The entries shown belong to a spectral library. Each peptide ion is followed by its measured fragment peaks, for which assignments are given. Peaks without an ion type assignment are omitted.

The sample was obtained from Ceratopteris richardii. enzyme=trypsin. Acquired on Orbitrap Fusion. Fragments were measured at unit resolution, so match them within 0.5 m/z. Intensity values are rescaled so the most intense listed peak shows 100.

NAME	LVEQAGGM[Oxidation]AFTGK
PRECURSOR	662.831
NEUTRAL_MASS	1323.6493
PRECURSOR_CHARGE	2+
mz        Int.      label
-----------------------------
606.32    14        y12^2
653.76    100       precursor-H2O^2
727.33    13        y7
784.18    51        y8
785.11    15        y8 isotope
855.24    22        y9 or b9-H2O
Conf.: 0.99

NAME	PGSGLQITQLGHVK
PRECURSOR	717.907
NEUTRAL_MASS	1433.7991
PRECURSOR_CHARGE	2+
mz        Int.      label
-----------------------------
440.34    28        y4
540.34    16        b6
553.35    23        y5
635.42    13        b7-H2O
640.94    16        y12^2
653.39    25        b7
669.51    13        y13^2
681.40    16        y6
709.31    100       precursor-H2O^2
782.36    70        y7
783.33    14        y7 isotope
895.50    51        y8
896.54    17        y8 isotope
1023.60   30        y9
1288.69   13        b13
Conf.: 0.99